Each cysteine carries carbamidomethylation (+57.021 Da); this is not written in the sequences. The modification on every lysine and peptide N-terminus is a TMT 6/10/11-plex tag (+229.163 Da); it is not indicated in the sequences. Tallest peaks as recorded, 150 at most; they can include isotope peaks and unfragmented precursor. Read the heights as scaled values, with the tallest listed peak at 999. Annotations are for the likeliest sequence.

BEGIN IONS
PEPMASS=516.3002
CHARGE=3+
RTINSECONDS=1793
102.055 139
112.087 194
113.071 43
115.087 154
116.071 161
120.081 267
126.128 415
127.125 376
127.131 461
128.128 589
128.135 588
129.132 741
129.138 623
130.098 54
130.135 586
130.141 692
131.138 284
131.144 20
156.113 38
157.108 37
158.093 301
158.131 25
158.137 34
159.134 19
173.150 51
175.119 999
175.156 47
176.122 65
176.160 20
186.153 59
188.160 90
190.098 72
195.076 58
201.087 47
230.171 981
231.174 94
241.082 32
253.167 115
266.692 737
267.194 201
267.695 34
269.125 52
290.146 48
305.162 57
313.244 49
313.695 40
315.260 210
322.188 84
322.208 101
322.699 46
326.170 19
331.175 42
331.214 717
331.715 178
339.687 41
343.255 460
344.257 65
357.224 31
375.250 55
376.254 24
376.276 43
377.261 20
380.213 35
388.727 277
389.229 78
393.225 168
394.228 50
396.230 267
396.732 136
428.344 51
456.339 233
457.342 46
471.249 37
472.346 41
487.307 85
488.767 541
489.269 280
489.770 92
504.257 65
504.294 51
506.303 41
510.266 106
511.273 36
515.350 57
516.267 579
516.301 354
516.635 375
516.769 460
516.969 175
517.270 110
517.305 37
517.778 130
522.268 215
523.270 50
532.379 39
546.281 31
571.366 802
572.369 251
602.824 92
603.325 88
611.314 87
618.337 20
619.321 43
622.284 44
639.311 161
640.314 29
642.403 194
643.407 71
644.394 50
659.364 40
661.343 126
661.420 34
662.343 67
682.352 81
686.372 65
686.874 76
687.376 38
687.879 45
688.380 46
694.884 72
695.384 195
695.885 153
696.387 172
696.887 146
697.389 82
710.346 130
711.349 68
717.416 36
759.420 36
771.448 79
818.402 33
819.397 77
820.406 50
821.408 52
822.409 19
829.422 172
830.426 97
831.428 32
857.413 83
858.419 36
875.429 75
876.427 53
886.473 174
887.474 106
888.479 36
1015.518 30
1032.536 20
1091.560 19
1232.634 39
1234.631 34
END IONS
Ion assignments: 102.055 E immonium; 112.087 R-NH3 immonium; 126.128 reporter; 127.125 reporter; 127.131 reporter; 128.128 reporter; 128.135 reporter; 129.132 reporter; 129.138 reporter; 130.135 reporter; 130.141 reporter; 131.138 reporter; 131.144 reporter; 157.108 y1-H2O; 158.093 y1-NH3; 175.119 y1; 176.122 y1 iso1; 201.087 int(AE); 230.171 cleaved tag; 231.174 cleaved tag iso1; 266.692 y2 2+; 267.194 y2 2+ iso1; 267.695 y2 2+ iso2; 315.260 a1; 322.208 y3-H2O 2+; 322.699 y3-NH3 2+; 331.214 y3 2+; 331.715 y3 2+ iso1; 343.255 b1; 344.257 b1 iso1; 380.213 y4-NH3 2+; 388.727 y4 2+; 389.229 y4 2+ iso1; 428.344 a2; 456.339 b2; 457.342 b2 iso1; 487.307 int(EK); 488.767 y6 2+; 489.269 y6 2+ iso1; 489.770 y6 2+ iso2; 516.301 precursor 3+; 516.635 precursor 3+ iso1; 516.969 precursor 3+ iso2; 517.305 precursor 3+ iso3; 532.379 y2; 546.281 y7 2+; 571.366 b3; 572.369 b3 iso1; 602.824 y8 2+; 603.325 y8 2+ iso1; 642.403 b4; 643.407 y3-H2O; 644.394 y3-NH3; 661.420 y3; 759.420 y4-NH3; 771.448 b5; 886.473 b6; 887.474 b6 iso1; 888.479 b6 iso2; 1015.518 b7; 1091.560 y7
Potential peptides:
1. LIDAEDEKR, 99%
Modified residues: only the fixed ones | Chemical formula: C61[13C]8H117N15[15N]2O22 | Theoretical neutral mass: 1545.8768 Da | Backbone bonds with an ion: 8 of 8 | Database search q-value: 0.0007 | From protein: Rab GTPase-activating protein 1 (Rabgap1, A2AWA9) | Protein positions: 890-898 | Taxon: Mus musculus

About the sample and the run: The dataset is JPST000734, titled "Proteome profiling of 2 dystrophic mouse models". Material from Mus musculus was analysed. The sample: strain: C57BL/6 background; material: tibialis anterior muscle; health: mixed: healthy and Duchenne muscular dystrophy models; multiplexed genotypes: wild type, mdx, mdx52 (3 mice each); fraction: IEF fraction 40. The sample was digested using trypsin. Precursors were fragmented using HCD; instrument: Q Exactive.